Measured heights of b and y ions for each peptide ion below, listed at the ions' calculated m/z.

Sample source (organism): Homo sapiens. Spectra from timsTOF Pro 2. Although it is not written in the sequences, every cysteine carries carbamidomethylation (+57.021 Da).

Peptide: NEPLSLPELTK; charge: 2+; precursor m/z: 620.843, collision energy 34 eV
(341.1456 357) [b3+]
(361.2445 305) [y3+]
(454.2296 386) [b4+]
(490.2871 215) [y4+]
(541.2617 171) [b5+]
(587.3399 999) [y5+]
(700.4240 368) [y6+]
(751.3985 100) [b7+]
(787.4560 936) [y7+]
(900.5400 527) [y8+]
(997.5928 264) [y9+]

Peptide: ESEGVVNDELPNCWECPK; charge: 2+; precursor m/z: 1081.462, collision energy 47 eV
(403.1460 884) [b4+]
(502.2144 833) [b5+]
(601.2828 999) [b6+]
(959.3953 973) [b9+]
(1072.4794 640) [b10+]
(1090.4445 973) [y8+]

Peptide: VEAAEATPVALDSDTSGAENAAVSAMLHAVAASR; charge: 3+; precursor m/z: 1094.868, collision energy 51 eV
(300.1554 581) [b3+]
(356.1985 836) [y7++]
(371.1925 648) [b4+]
(500.2351 999) [b5+]
(503.2936 799) [y5+]
(571.2722 654) [b6+]
(574.3307 424) [y6+]
(672.3199 890) [b7+]
(677.8666 557) [y14++]
(711.3896 708) [y7+]
(769.3727 587) [b8+]
(799.4094 623) [y16++]
(824.4737 926) [y8+]
(868.4411 520) [b9+]
(939.4782 315) [b10+]
(955.5142 502) [y9+]
(957.4785 472) [y20++]
(1026.5513 430) [y10+]
(1058.5081 775) [y22++]
(1113.5834 315) [y11+]
(1116.0215 418) [y23++]
(1208.0820 666) [y25++]
(1212.6517 400) [y12+]
(1254.6212 394) [b13+]
(1306.1427 666) [y27++]
(1356.6665 763) [y28++]
(1614.7494 279) [b17+]

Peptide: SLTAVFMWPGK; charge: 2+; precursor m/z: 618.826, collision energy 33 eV
(301.1870 999) [y3+]
(472.2766 368) [b5+]
(487.2664 863) [y4+]
(618.3068 911) [y5+]
(750.3855 543) [b7+]
(765.3752 743) [y6+]
(864.4437 783) [y7+]
(935.4808 304) [y8+]
(936.4648 583) [b8+]
(1036.5284 160) [y9+]

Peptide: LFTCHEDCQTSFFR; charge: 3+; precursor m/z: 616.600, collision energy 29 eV
(322.1874 918) [y2+]
(469.2558 256) [y3+]
(556.2878 538) [y4+]
(596.2315 395) [b9++]
(646.7554 561) [b10++]
(657.3355 372) [y5+]
(663.7802 333) [y10++]
(743.7955 476) [y11++]
(785.3940 263) [y6+]
(788.3396 166) [b6+]
(794.3194 999) [y12++]
(867.8536 600) [y13++]
(945.4247 279) [y7+]
(1060.4517 438) [y8+]
(1189.4943 190) [y9+]
(1326.5532 391) [y10+]

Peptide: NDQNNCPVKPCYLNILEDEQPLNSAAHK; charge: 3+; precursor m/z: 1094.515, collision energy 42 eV
(472.1786 365) [b4+]
(547.7831 820) [y10++]
(627.3209 216) [y6+]
(746.2522 425) [b6+]
(802.3532 775) [b13++]
(837.4577 999) [y8+]
(1094.4935 969) [b18++]
(1209.5858 492) [y11+]
(1603.6992 75) [b13+]

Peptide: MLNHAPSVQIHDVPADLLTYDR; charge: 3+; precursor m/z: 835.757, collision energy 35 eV
(496.2337 289) [b4+]
(532.2745 618) [y9++]
(546.2869 802) [b10++]
(567.2708 592) [b5+]
(581.8088 543) [y10++]
(614.8164 675) [b11++]
(667.3409 315) [y5+]
(672.3299 548) [b12++]
(707.8517 368) [y12++]
(721.8641 605) [b13++]
(751.3556 298) [b7+]
(764.3937 333) [y13++]
(780.4250 430) [y6+]
(828.4230 272) [y14++]
(850.4240 342) [b8+]
(877.9572 438) [y15++]
(895.4520 298) [y7+]
(919.9645 999) [b17++]
(966.4891 451) [y8+]
(969.9996 552) [y17++]
(978.4825 372) [b9+]
(1005.5182 478) [y18++]
(1063.5419 517) [y9+]
(1074.0476 548) [y19++]
(1091.5667 285) [b10+]
(1131.0691 697) [y20++]
(1162.6102 359) [y10+]
(1277.6372 372) [y11+]
(1414.6962 294) [y12+]